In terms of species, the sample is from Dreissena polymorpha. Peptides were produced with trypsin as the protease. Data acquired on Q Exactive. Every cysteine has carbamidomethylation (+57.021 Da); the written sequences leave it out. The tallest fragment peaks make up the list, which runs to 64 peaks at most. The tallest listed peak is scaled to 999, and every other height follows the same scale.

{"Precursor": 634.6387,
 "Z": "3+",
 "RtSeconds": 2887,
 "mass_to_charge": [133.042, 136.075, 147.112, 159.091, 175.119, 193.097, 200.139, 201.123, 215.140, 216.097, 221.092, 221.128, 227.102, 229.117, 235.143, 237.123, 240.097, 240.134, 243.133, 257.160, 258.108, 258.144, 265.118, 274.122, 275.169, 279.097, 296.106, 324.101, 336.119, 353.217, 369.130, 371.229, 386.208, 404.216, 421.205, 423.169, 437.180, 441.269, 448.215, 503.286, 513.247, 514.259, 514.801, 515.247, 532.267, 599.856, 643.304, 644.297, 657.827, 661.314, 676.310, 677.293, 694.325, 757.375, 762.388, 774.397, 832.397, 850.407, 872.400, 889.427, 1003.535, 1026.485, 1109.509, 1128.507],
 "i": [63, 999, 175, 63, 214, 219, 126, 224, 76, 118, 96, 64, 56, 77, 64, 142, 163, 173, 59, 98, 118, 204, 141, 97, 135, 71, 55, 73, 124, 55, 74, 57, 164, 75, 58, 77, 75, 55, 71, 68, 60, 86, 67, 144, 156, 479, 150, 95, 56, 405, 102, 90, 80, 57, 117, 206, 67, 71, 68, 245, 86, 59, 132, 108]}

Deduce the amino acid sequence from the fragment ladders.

For precursor m/z 634.6387 and charge 3+: neutral mass 1900.894 Da.

y series, C-terminal residue first, counted from water plus a proton (19.018):
y1 147.112: +128.094 = K
y2 275.169: +128.057 = Q
y3 404.216: +129.047 = E
y4 532.267: +128.051 = Q
y5 661.314: +129.047 = E
y6 774.397: +113.083 = L/I
y7 889.427: +115.030 = D
y9 1109.509: +220.082 = tentatively G + Y, order unknown
Gap between the last y ion and the whole peptide (MH+): 792.39 = a stretch of undetermined residues

Reading from the N-terminal end, the b series starts at a proton (1.007):
b2 258.144: +257.137 = tentatively E + K, or R + T, order unknown
b3 371.229: +113.085 = L/I
b5 694.325: +323.096 = tentatively C(+57.02) + Y, order unknown
b 850.407: +156.082 = tentatively R, or G + V, order unknown
b 1128.507: +278.100 = tentatively D + Y, or F + M, order unknown

Across the two ladders, b 694.325 to the complement of y 1109.509: 99.07 = V
Across the two ladders, b 850.407 to the complement of y 1109.509: 57.01 = G
Across the two ladders, b 850.407 to the complement of y 889.427: 163.07 = Y

From these steps alone: {257.137}L{323.096}VGYDLEQEQK. Any L could be I.

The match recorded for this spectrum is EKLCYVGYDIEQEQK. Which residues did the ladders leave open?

- EK: calculated 257.138, observed 257.137
- C[+57.0215]Y: calculated 323.094, observed 323.096
Whole peptide: calculated 1900.888 Da, measured 1900.894.

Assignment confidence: 0.99
Peak assignments: y1 at 147.11 | y2 at 275.17 | y3 at 404.22 | y4 at 532.27 | y5 at 661.31 | y6 at 774.40 | y7 at 889.43 | y9 at 1109.51 | b2 at 258.14 | b3 at 371.23 | b5 at 694.33 | b7 at 850.41 | b9 at 1128.51 | y2-H2O at 257.16 | y3-H2O at 386.21 | y4-H2O at 514.26 | y4-NH3 at 515.25 | y5-H2O at 643.30 | y5-NH3 at 644.30 | y6-NH3 at 757.38 | y7-NH3 at 872.40 | b2-H2O at 240.13 | b3-H2O at 353.22 | b4-H2O at 513.25 | b5-H2O at 676.31 | b5-NH3 at 677.29 | b7-H2O at 832.40 | internal-GY-CO at 193.10 | internal-DI-CO at 201.12 | internal-IE-CO at 215.14 | internal-GY at 221.09 | internal-DI at 229.12 | internal-EQ-H2O at 240.10 | internal-IE at 243.13 | internal-EQ at 258.11 | internal-LC at 274.12 | internal-YD at 279.10 | internal-CY-CO at 296.11 | internal-CY at 324.10 | internal-GYD at 336.12 | internal-CYV at 423.17 | immonium C(cam) at 133.04 | immonium Y at 136.08